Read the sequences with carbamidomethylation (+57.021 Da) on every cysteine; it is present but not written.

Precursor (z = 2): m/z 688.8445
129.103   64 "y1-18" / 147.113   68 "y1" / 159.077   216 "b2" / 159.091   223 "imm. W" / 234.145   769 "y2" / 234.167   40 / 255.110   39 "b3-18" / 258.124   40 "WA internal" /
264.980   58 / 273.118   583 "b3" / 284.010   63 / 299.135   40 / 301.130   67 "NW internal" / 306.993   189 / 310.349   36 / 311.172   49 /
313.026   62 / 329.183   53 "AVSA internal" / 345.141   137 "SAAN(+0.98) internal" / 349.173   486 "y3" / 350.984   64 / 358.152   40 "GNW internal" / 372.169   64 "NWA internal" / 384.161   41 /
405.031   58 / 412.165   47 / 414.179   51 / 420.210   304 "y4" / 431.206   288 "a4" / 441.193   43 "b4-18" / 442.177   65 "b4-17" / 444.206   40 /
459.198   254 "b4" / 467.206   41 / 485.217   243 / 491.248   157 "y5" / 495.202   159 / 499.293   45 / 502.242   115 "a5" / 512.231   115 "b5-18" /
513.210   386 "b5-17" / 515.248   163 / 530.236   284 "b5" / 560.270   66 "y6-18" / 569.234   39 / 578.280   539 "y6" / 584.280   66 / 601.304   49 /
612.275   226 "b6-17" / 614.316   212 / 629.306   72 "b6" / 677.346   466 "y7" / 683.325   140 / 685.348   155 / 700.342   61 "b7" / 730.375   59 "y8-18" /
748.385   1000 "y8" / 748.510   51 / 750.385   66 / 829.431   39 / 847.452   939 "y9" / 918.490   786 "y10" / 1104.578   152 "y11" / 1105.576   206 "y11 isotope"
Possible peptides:
1) TGNWAVAVSAAN(+0.98)SK	very strong, 99%
Elemental formula: C59H93N17O21 | Monoisotopic mass: 1375.6732 Da | Share of listed intensity explained: 80% | Stretches of unproven order: T1-G2

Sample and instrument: The material is from Homo sapiens. The peptides come from proteins digested with trypsin. Fragmentation technique: HCD.